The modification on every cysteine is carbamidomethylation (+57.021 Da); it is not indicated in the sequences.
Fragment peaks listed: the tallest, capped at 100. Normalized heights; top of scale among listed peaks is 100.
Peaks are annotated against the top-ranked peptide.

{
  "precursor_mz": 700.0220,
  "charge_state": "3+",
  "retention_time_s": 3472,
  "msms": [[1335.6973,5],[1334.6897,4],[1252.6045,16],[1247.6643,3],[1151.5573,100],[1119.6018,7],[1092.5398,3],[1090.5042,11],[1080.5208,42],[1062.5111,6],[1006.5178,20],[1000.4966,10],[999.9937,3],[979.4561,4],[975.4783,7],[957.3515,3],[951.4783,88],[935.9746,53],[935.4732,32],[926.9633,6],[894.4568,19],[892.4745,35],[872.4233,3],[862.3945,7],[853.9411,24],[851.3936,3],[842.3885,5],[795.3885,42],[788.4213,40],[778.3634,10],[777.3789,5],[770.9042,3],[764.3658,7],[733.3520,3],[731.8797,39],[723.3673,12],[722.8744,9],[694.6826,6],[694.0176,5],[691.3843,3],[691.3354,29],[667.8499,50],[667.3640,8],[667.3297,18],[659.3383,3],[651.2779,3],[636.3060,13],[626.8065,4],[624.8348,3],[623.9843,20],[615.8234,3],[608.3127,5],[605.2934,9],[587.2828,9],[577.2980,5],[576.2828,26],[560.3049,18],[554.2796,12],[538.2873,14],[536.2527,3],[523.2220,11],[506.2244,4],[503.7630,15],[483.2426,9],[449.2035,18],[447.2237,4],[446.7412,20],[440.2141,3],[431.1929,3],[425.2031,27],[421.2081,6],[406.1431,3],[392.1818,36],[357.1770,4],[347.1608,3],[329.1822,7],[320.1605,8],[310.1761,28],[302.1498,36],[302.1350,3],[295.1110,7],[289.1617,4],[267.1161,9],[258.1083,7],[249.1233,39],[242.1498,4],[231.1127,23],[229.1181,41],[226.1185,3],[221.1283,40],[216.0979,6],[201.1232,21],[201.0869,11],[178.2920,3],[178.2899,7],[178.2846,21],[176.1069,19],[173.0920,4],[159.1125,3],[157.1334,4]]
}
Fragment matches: 289.1617: y3+ | 483.2426: y5+ | 554.2796: y6+ | 667.3640: y7+ | 892.4745: y9+ | 446.7412: y9++ | 1006.5178: y10+ | 503.7630: y10++ | 1119.6018: y11+ | 560.3049: y11++ | 1247.6643: y12+ | 1334.6897: y13+ | 667.8499: y13++ | 731.8797: y14++ | 788.4213: y15++ | 853.9411: y16++ | 935.4732: y17++ | 623.9843: y17+++ | 999.9937: y18++ | 229.1181: b2+ | 392.1818: b3+ | 523.2220: b4+ | 636.3060: b5+ | 764.3658: b6+ | 851.3936: b7+ | 979.4561: b8+ | 1092.5398: b9+ | 615.8234: y12-NH3++ | 659.3383: y13-NH3++ | 722.8744: y14-H2O++ | 723.3673: y14-NH3++ | 926.9633: y17-NH3++ | 201.1232: a2+ | 608.3127: a5+ | 694.0176: prec-H2O+++ | 242.1498: internal LAG | 329.1822: internal LQS | 536.2527: internal YMLQ | 935.9746: y17++ isotope | 1335.6973: y13+ isotope
Assignment: VEYMLQSQINPQLAGHGGR
Conf.: secure
Mods: none
Theoretical neutral mass: 2097.0426 Da
Matched intensity: 42%
Cleavages seen: 14 of 18
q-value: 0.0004
Source protein: Fe/S biogenesis protein NfuA (nfuA, P63022)
Order not fixed by the main ion series: P11-Q12, G15-H16, G17-R19

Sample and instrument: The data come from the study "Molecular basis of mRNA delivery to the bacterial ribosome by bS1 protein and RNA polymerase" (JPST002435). Sample source (organism): Escherichia coli. The sample: fraction: peptide SEC fraction 11. Proteins were subjected to digestion with trypsin. Instrument: Orbitrap Fusion Lumos.